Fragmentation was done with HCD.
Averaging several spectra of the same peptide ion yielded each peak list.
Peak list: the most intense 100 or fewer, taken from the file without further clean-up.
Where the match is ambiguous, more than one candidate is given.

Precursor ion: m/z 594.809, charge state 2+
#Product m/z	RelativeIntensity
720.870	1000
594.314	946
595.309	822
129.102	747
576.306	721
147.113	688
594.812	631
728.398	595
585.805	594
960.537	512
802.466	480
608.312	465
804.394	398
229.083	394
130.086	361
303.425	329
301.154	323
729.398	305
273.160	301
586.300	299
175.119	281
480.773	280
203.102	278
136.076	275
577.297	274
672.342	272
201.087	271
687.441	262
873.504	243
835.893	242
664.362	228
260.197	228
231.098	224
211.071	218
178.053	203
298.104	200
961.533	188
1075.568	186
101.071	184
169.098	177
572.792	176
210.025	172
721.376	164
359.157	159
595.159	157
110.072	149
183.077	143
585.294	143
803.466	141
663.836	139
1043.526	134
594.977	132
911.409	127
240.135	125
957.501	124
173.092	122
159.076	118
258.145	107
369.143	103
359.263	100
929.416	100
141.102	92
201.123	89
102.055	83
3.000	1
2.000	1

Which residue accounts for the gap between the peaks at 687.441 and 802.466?
It works out to 115.025, which fits aspartate (D) (residue mass 115.027).

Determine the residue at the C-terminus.
The residue is lysine (K).

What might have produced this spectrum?
[+42.0106]-ADSADAEKVIK (99%)

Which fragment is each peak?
{"102.055": "imm(E)", "129.102": "y1-18", "130.086": "y1-17", "147.113": "y1", "201.087": "a2", "211.071": "b2-18", "229.083": "b2", "260.197": "y2", "298.104": "b3-18", "359.263": "y3", "369.143": "b4-18", "480.773": "y9^2+", "585.805": "precursor-18^2+", "586.300": "precursor-18^2+ isotope", "594.812": "precursor^2+", "595.309": "precursor^2+ isotope", "687.441": "y6", "802.466": "y7", "803.466": "y7 isotope", "873.504": "y8", "911.409": "b9-18", "929.416": "b9", "960.537": "y9", "961.533": "y9 isotope", "1075.568": "y10"}

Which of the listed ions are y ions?
y1, y2, y3, y6, y7, y8, y9 and y10.